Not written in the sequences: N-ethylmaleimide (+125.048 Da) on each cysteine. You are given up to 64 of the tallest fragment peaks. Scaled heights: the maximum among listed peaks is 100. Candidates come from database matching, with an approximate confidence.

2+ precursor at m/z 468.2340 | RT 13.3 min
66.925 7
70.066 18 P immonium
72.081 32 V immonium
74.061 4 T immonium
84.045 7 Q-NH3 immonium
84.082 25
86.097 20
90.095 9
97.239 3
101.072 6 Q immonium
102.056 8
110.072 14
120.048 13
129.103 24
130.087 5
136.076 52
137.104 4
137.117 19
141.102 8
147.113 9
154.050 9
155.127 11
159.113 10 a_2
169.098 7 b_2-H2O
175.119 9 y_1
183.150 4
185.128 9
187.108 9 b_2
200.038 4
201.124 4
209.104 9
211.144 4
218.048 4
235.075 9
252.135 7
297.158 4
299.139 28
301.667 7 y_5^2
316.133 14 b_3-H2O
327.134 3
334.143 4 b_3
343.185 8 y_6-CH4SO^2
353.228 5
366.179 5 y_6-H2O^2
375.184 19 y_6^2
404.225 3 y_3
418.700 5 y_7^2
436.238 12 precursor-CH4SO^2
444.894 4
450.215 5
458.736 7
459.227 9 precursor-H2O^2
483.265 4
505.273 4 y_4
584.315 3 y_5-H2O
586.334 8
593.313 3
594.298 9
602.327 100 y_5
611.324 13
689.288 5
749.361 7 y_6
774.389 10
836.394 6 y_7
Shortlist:
#1 VSM[Oxidation]PTTQR [99%]
Chemical formula: C37H66N12O14S
Precursor mass error: -0.8 ppm
Backbone bonds with an ion: 6 of 7
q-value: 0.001
From protein: Transcription initiation factor TFIID subunit 6 (Taf6, P49847)
Protein's organism: Drosophila melanogaster
Measured neutral mass: 934.453 Da

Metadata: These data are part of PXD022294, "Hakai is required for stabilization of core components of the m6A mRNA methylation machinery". Organism: Drosophila melanogaster. Experimental condition: strain: S2R+; material: cells; silac mix: Hakai knockdown (heavy) vs lacZ control knockdown (light), forward. Proteins were proteolysed with trypsin. For these measurements the instrument was Q Exactive Plus and fragmentation was done by HCD.